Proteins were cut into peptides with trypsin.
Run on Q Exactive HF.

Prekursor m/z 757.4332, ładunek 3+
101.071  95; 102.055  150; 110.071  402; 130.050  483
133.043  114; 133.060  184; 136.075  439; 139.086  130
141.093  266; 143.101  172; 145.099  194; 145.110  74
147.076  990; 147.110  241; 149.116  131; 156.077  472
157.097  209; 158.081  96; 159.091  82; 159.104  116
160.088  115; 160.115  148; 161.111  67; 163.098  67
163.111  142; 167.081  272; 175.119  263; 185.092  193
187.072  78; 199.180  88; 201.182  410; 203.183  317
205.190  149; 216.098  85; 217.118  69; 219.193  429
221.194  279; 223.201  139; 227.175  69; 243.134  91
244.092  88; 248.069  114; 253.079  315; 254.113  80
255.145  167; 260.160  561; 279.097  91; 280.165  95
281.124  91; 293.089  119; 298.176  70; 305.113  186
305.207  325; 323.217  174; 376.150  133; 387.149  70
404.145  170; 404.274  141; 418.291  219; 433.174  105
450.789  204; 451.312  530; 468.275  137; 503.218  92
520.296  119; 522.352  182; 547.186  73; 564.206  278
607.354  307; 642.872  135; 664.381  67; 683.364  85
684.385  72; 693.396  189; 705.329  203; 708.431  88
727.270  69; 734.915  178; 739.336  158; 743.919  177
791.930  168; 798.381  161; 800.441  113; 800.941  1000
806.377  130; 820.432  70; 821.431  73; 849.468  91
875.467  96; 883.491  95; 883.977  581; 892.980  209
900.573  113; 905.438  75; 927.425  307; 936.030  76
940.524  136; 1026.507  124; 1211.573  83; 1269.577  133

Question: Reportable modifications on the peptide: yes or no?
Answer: Yes. The peptide carries the following: an iTRAQ 8-plex tag on the N-terminus and an iTRAQ 8-plex tag on K2.

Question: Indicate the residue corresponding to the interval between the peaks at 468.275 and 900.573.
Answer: The gap is 432.298, which matches lysine (K) with an iTRAQ 8-plex tag, residue mass 432.300.

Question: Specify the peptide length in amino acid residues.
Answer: A total of 15 residues.

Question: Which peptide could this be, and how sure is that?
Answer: {"[iTRAQ8plex]-YK[iTRAQ8plex]PTDATTNPSLILQ": "99%"}

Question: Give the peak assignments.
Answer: 147.076 (y1); 260.160 (y2); 468.275 (b1); 900.573 (b2); 450.789 (b2^2+); 607.354 (b5^2+); 642.872 (b6^2+); 693.396 (b7^2+); 743.919 (b8^2+); 800.941 (b9^2+); 849.468 (b10^2+); 892.980 (b11^2+); 130.050 (y1-NH3); 243.134 (y2-NH3); 684.385 (b7-H2O^2+); 734.915 (b8-H2O^2+); 791.930 (b9-H2O^2+); 883.977 (b11-H2O^2+); 940.524 (b12-H2O^2+); 280.165 (internal PSL-H2O); 298.176 (internal PSL); 101.071 (immonium Q); 136.075 (immonium Y)

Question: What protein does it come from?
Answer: Transaldolase (C7M84_011274, A0A3R7M947), residues 37 to 51.

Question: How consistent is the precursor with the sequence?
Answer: Since the calculated m/z is 757.4333, the error works out to -0.1 ppm.